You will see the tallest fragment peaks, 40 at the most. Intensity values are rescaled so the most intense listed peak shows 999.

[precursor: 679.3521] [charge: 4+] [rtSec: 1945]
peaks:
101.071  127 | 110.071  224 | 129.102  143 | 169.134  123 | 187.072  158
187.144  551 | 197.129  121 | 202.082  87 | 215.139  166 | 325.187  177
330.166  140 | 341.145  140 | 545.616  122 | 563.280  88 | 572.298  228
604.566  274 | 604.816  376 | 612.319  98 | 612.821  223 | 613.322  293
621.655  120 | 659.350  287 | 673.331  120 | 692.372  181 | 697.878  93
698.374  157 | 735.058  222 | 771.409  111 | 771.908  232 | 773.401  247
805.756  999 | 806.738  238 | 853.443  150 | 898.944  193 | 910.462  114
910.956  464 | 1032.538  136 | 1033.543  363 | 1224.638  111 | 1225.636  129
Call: EGIPDQVLIDSGLANRGERGDLYAR (prob. 70%); or EGLPDQVLIDSGLANRGERGDLYAR (prob. 20%)
The sequence fits with Ile and with Leu.
Measured neutral mass: 2713.379 Da
Identified fragments, taking the likeliest candidate: 545.616 y15+++, 621.655 y17+++, 659.350 y18+++, 692.372 y19+++, 735.058 y20+++, 773.401 y21+++, 805.756 y22+++, 604.566 y22++++, 187.072 b2, 341.145 internal-PDQ, 101.071 imm Q, 604.816 y22++++ iso1

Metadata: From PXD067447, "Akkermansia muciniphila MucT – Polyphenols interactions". The sample was sourced from Akkermansia muciniphila ATCC BAA-835. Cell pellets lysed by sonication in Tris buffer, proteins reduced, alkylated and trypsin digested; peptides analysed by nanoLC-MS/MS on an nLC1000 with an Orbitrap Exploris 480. The sample: strain: MucT (ATCC BAA-835); material: cells; medium: basal medium; treatment: vehicle control; time: 21 h. The digest was prepared with trypsin. The peptide ions were fragmented by HCD; the mass spectrometer was Orbitrap Exploris 480.